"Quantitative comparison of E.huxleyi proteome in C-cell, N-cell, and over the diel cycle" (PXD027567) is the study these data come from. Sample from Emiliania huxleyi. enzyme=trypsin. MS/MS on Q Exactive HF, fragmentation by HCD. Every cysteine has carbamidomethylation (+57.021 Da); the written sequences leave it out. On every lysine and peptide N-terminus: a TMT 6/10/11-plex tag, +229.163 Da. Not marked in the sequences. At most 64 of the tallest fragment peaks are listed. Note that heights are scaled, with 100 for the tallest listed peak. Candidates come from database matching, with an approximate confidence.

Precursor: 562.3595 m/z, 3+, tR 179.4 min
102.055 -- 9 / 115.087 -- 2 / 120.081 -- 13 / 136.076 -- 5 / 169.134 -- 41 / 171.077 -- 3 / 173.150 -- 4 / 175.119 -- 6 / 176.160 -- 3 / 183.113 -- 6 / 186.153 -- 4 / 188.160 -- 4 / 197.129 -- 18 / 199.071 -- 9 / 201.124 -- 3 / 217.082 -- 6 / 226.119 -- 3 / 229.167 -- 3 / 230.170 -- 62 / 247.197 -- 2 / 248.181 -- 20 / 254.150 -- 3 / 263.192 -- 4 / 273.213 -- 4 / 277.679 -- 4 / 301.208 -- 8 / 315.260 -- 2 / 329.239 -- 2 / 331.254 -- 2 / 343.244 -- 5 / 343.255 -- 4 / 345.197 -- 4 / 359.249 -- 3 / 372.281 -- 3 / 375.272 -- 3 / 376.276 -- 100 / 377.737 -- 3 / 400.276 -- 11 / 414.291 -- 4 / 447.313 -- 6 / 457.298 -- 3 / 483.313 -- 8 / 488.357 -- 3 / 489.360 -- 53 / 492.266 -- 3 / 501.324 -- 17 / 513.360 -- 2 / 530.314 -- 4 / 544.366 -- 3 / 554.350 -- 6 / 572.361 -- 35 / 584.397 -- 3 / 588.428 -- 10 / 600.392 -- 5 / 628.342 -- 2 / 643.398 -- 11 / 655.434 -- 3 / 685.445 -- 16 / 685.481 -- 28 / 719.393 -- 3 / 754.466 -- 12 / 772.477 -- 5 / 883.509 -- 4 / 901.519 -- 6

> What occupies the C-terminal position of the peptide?
Lysine, written K.

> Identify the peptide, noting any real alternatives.
AVTALSEVPVIK
P(correct): 0.99
Alternatives: none

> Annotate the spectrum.
y1 376.28 | y2 489.36 | y3 588.43 | y4 685.48 | y4(2+) 343.24 | y6(2+) 457.30 | y10(2+) 643.40 | b1 301.21 | b2 400.28 | b3 501.32 | b4 572.36 | b5 685.45 | b6 772.48 | b7 901.52 | y1-NH3 359.25 | b3-H2O 483.31 | b4-H2O 554.35 | b6-H2O 754.47 | b7-H2O 883.51 | a1 273.21 | a2 372.28 | a4 544.37 | VP-CO internal 169.13 | VT-H2O internal 183.11 | VP internal 197.13 | SE-H2O internal 199.07 | VT internal 201.12 | SE internal 217.08 | imm(E) 102.06 | tag ion 230.17

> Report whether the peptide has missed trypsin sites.
The peptide contains none.

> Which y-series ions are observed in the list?
y1, y2, y3, y4, y6 and y10.

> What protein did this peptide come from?
Uncharacterized protein (EHUX00137_LOCUS45233, A0A6T0GN10), residues 303 to 314.

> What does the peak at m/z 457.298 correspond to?
The peak at m/z 457.298 is the ion y6(2+), which here means the last 6 residues (EVPVIK), charge 2+.